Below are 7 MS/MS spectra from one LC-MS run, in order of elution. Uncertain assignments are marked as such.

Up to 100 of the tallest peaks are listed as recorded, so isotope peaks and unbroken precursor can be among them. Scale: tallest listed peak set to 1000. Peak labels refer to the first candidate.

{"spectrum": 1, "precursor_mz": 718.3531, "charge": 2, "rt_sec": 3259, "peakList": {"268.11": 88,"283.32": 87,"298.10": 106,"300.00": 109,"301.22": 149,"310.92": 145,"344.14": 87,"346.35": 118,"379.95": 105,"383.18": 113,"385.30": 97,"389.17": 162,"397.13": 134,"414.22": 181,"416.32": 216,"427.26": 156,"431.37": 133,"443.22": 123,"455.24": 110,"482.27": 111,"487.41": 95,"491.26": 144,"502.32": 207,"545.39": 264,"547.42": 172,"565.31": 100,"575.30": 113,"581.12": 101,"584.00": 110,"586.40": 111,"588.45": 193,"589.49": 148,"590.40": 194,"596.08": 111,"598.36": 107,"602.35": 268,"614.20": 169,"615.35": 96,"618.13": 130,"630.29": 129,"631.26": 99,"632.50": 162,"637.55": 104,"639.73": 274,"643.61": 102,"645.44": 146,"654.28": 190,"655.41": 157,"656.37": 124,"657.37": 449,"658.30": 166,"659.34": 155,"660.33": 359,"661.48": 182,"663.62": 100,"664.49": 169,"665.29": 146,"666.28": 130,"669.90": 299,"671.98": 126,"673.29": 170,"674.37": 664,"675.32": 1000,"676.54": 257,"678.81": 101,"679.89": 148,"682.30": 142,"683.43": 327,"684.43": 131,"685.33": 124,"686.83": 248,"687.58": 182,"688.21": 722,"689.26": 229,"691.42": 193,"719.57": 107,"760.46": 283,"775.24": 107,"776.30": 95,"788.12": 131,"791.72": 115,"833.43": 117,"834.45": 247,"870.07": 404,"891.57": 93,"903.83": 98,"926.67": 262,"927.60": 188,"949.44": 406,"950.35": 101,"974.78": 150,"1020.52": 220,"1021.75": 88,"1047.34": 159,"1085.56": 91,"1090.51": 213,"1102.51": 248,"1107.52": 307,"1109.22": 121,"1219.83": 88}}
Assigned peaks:
545.39: y5
660.33: y6 +D
834.45: y8 +SS
949.44: y9 +D
1020.52: y10 +A
1107.52: y11 +S
675.32: y14++ +AGL
416.32: b5
487.41: b6 +A
602.35: b7 +D
1090.51: y11-NH3
301.22: a4
661.48: y6 M+1
950.35: y9 M+1
Candidate sequences: {"SAGLSADSSDGVK[Carbamyl]AK": "likely", "SAGLSADSSDGVKAK[Carbamyl]": "long shot"}
Localization is not certain.

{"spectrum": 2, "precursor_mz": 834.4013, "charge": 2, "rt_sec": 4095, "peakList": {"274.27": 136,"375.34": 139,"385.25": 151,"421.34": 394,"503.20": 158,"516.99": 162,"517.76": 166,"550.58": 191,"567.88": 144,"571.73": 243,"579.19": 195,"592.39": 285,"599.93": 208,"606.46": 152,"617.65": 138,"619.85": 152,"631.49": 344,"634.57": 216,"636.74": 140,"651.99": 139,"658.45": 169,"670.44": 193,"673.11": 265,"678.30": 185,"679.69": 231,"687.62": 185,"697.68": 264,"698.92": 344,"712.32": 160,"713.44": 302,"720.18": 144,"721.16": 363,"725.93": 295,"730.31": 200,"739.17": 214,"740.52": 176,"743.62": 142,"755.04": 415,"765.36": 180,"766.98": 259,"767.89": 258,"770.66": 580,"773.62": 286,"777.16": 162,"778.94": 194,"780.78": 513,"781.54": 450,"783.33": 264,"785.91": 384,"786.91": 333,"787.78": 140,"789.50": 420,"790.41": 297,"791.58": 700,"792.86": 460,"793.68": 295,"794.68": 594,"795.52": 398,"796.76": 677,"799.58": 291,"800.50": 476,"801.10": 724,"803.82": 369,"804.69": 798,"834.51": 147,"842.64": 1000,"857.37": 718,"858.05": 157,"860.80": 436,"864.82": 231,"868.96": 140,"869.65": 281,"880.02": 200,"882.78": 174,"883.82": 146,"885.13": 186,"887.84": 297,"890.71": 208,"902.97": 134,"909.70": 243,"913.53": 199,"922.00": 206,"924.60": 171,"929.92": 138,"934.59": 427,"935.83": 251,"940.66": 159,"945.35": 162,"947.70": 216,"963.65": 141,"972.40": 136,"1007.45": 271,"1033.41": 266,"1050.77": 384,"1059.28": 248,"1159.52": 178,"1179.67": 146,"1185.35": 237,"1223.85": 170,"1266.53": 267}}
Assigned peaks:
274.27: y2 +VR
421.34: y3 +M[Oxidation]
592.39: y4 +K[Carbamyl]
963.65: y7 +EIE
1050.77: y8 +S
1179.67: y9 +E
1266.53: y10 +S
947.70: b10
Candidate sequences: {"SSGGLSESEIEK[Carbamyl]M[Oxidation]VR": "toss-up"}

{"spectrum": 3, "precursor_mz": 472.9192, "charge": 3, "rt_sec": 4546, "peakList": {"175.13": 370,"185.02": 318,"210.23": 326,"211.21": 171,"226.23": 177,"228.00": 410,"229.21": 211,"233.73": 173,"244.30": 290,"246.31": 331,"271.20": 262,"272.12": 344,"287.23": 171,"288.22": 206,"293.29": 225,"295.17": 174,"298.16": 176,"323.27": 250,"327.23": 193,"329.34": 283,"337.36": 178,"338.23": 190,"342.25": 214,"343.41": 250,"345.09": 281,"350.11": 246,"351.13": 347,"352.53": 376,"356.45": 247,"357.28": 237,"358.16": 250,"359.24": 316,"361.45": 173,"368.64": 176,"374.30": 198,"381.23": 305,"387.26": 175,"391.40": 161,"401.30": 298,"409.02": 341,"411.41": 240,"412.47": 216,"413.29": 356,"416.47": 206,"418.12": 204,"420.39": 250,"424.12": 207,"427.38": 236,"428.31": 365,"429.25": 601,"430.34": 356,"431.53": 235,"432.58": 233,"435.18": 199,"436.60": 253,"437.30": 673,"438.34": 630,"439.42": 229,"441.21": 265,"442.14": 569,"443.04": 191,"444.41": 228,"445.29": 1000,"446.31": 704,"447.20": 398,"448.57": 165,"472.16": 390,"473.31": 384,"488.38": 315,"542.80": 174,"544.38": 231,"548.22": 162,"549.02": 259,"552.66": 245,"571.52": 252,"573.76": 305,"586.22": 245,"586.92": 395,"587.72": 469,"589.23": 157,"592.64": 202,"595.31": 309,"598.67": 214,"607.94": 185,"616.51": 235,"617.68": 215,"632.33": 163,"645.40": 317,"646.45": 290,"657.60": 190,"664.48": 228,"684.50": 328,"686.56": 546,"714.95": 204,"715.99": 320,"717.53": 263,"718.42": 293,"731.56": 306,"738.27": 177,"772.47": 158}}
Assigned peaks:
175.13: y1 +R
445.29: y3 +K[Carbamyl]V
645.40: y5 +SL
437.30: y7++ +ID
595.31: y10++ +DSN
228.00: b2 +NL
544.38: b5 +DSN
329.34: b6++ +I
772.47: b7 +D
Candidate sequences: {"NLDSNIDSLK[Carbamyl]VR": "very likely"}

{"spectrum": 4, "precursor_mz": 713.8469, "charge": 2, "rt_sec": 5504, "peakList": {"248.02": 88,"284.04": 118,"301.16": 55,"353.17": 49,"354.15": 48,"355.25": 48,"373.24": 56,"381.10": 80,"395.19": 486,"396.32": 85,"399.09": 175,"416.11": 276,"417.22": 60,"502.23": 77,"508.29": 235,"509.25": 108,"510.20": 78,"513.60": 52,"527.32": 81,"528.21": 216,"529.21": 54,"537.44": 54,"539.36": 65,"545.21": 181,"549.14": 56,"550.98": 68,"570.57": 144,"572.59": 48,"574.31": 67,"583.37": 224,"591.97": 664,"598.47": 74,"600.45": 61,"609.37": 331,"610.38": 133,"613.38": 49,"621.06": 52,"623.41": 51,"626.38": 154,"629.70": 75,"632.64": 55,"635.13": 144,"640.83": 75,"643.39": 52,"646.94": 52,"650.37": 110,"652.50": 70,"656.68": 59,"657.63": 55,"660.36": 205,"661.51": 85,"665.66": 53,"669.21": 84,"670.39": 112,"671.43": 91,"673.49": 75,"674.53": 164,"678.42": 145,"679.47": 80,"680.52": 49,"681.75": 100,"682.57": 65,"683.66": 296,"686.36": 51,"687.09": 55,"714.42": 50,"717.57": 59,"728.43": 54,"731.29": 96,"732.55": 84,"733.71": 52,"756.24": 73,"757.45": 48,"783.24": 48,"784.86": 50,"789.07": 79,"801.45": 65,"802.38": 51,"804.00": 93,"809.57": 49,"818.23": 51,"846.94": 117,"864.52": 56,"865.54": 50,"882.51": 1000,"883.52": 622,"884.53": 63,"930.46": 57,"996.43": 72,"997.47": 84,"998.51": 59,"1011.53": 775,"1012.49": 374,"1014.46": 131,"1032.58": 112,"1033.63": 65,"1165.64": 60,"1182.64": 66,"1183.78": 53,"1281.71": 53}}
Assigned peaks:
248.02: y2 +TK
395.19: y3 +F
508.29: y4 +I
609.37: y5 +T
882.51: y7 +WS
1011.53: y8 +E
1182.64: y9 +K[Carbamyl]
591.97: y9++
416.11: b3 +DEK[Carbamyl]
545.21: b4 +E
731.29: b5 +W
818.23: b6 +S
1032.58: b8 +TI
678.42: y6-H2O
864.52: y7-H2O
1165.64: y9-NH3
399.09: b3-NH3
527.32: b4-H2O
528.21: b4-NH3
1014.46: b8-H2O
396.32: y3 M+1
417.22: b3 M+1
509.25: y4 M+1
529.21: b4-NH3 M+1
610.38: y5 M+1
679.47: y6-H2O M+1
883.52: y7 M+1
1012.49: y8 M+1
1033.63: b8 M+1
1183.78: y9 M+1
Candidate sequences: {"DEK[Carbamyl]EWSTIFTK": "very likely", "[Carbamyl]-DEKEWSTIFTK": "long shot"}
Localization is not certain.

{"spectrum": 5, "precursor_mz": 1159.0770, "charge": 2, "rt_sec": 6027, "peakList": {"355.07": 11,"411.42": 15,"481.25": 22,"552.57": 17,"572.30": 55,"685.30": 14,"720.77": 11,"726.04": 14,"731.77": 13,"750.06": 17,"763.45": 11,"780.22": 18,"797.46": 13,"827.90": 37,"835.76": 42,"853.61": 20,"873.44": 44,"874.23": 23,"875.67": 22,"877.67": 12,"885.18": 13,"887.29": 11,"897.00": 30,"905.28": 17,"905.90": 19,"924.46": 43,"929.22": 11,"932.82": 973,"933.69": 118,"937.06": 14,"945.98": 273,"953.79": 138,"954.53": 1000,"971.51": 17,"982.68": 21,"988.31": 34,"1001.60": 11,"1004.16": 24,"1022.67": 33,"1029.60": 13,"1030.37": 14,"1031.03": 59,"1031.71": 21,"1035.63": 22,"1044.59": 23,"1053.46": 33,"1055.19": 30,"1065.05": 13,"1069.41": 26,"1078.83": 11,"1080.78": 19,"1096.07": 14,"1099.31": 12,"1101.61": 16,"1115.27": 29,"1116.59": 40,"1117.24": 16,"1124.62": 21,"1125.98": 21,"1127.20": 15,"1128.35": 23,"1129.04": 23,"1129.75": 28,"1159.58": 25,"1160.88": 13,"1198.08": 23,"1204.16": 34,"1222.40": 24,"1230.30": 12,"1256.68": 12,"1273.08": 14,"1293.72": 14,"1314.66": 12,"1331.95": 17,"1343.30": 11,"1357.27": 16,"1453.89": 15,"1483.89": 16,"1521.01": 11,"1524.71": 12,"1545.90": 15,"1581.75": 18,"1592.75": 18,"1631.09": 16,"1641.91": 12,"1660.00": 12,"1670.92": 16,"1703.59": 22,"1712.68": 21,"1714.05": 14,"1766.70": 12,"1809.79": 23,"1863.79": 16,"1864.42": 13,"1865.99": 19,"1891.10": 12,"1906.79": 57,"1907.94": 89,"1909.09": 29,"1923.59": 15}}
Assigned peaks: no ion series assigned
Candidate sequences: no peptide assigned

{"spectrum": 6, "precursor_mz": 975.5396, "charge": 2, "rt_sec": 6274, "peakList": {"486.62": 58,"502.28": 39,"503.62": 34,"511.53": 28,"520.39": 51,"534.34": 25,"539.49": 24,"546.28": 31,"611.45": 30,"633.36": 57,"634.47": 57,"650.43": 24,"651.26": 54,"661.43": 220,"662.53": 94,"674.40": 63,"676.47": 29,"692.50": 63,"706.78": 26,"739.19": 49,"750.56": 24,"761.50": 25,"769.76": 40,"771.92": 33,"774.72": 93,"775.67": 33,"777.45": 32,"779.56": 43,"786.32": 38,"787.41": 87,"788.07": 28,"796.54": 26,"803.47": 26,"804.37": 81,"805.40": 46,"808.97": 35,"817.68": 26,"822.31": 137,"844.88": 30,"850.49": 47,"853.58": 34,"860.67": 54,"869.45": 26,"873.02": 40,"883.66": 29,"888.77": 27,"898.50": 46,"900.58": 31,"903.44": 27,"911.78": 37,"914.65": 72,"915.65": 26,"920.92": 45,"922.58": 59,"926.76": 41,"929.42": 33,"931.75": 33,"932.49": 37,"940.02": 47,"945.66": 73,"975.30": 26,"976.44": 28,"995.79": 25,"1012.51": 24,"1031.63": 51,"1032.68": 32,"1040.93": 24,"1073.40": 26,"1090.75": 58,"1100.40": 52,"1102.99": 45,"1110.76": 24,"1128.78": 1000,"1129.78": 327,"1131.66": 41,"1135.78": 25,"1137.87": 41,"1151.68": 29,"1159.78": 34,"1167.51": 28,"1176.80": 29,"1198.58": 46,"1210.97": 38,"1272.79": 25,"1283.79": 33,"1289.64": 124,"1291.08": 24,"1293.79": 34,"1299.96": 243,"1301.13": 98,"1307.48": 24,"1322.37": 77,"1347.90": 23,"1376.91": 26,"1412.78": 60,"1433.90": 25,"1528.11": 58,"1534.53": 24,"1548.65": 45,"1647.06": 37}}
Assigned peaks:
661.43: y5
774.72: y6 +I
1031.63: y9 +GSI
1128.78: y10 +P
1299.96: y11 +K[Carbamyl]
651.26: b6
822.31: b7 +K[Carbamyl]
1289.64: b12
1110.76: y10-H2O
633.36: b6-H2O
804.37: b7-H2O
662.53: y5 M+1
775.67: y6 M+1
1032.68: y9 M+1
1129.78: y10 M+1
1301.13: y11 M+1
Candidate sequences: {"STYADIK[Carbamyl]PGSIIPYLLR": "very likely"}

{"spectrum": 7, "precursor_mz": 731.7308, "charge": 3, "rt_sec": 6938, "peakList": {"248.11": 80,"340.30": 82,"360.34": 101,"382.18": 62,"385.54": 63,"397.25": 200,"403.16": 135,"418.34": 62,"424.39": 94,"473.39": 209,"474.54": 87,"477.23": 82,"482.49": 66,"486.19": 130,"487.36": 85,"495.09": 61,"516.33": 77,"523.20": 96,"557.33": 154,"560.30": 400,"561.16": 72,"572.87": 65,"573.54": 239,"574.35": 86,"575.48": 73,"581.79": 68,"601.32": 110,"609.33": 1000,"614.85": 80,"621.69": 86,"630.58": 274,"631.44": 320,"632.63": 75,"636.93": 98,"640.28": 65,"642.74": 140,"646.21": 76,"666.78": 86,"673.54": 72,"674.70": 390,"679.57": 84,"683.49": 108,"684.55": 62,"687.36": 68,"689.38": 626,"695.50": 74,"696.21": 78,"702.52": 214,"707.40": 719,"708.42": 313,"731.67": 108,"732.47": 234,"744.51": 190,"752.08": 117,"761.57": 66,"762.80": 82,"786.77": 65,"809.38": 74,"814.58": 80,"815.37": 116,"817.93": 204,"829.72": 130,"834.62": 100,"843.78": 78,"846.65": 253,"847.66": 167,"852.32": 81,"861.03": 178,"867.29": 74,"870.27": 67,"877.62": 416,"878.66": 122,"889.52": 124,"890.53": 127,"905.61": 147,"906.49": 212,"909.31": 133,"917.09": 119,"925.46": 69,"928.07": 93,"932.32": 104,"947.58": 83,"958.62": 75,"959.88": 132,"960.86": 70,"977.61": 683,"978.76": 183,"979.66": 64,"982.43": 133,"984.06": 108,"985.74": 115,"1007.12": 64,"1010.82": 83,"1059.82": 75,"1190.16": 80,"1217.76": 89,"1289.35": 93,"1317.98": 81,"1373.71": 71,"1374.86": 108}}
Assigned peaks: no ion series assigned
Candidate sequences: not identified

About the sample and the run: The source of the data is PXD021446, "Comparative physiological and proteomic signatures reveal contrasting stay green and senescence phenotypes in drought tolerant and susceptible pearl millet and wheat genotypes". The study's record names Triticum aestivum and [Pennisetum] glaucum subsp. monodii. SDS/phenol protein extraction, SDS-PAGE pre-fractionation, in-gel trypsin digestion; 1 µg peptides on EASY-Spray C18 50 cm column, 90 min gradient, nESI-MS/MS on LTQ Orbitrap Elite, top-20 CID data-dependent acquisition; NSAF label-free quantification. Sample conditions: extract: total protein, SDS-PAGE pre-fractionated, in-gel tryptic digest. Peptides were generated by digestion with trypsin. The spectra come from LTQ Orbitrap Elite, and fragmentation was by CID. Low-resolution MS/MS; allow 0.5 m/z on fragment masses.